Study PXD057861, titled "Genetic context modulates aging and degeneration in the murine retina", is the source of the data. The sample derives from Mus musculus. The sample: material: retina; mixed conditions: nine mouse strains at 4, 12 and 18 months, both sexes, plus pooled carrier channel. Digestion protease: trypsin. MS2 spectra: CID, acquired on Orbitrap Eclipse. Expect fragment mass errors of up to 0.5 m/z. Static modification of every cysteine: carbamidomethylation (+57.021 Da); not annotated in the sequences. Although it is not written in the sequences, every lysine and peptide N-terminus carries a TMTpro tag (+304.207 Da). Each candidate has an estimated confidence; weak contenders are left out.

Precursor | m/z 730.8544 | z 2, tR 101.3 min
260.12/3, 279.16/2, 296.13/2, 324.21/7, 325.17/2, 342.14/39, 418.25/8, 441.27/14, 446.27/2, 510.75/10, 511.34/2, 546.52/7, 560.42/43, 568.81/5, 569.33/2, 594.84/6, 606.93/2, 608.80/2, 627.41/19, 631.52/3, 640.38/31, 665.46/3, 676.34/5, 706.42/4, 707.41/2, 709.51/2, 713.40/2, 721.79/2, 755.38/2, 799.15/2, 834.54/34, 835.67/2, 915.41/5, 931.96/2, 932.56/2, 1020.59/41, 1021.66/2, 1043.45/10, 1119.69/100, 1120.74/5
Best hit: IQCGAWVCY, 99%
Modified residues: only the fixed ones | Precursor mass error: +2.0 ppm | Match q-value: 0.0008 | Cleavage: one end was not made by the enzyme | Order taken from the database: G4-A5, C8-Y9
Assignments: 342.14 (y2+); 441.27 (y3+); 627.41 (y4+); 915.41 (y7+); 1043.45 (y8+); 418.25 (b1+); 546.52 (b2+); 706.42 (b3+); 834.54 (b5+); 1020.59 (b6+); 1119.69 (b7+); 324.21 (y2-H2O+); 707.41 (b3+ 13C); 835.67 (b5+ 13C); 1021.66 (b6+ 13C); 1120.74 (b7+ 13C)